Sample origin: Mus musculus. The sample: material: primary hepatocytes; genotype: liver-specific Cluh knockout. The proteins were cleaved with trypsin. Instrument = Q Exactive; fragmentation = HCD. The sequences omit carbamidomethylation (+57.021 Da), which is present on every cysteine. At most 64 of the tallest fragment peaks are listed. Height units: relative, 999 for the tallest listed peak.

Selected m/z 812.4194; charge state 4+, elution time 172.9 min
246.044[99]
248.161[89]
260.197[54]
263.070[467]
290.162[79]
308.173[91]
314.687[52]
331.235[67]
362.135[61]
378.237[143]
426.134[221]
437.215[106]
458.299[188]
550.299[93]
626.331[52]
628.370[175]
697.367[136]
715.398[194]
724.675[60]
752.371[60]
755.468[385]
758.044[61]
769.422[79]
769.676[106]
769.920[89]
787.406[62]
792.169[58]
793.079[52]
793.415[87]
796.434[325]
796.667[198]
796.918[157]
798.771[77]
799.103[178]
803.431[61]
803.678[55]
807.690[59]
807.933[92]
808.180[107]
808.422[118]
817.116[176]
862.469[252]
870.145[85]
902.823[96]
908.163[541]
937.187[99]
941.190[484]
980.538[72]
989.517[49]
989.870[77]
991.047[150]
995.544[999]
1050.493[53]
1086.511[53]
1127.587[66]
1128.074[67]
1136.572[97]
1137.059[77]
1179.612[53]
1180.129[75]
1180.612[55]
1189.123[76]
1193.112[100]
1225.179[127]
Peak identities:
m/z 260.197: y2
m/z 331.235: y3
m/z 628.370: y6
m/z 314.687: y6 2+
m/z 715.398: y7
m/z 862.469: y8
m/z 798.771: y22 3+
m/z 870.145: y24 3+
m/z 908.163: y25 3+
m/z 941.190: y26 3+
m/z 995.544: y27 3+
m/z 263.070: b2
m/z 426.134: b3
m/z 1136.572: b20 2+
m/z 758.044: b20 3+
m/z 1193.112: b21 2+
m/z 1189.123: y22-NH3 2+
m/z 362.135: b3-CH4SO
m/z 308.173: int IGH
m/z 799.103: y22 3+ isotope
Peptide call: DM[Oxidation]YVNTIGHREAERALQLGTLFSPAEALK 90%
PTMs: oxidation on M2
Molecular formula: C142H228N40O45S
Calculated mass: 3245.6503 Da
Error: -0.6 ppm
Matched intensity: 49%
Bond coverage: 11 of 28
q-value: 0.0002
Protein match: Enoyl-CoA delta isomerase 1, mitochondrial (Eci1, P42125)
Organism: Mus musculus
Order not fixed by the main ion series: D1-M2, T6-I7, G8-T20, P24-E26, L28-K29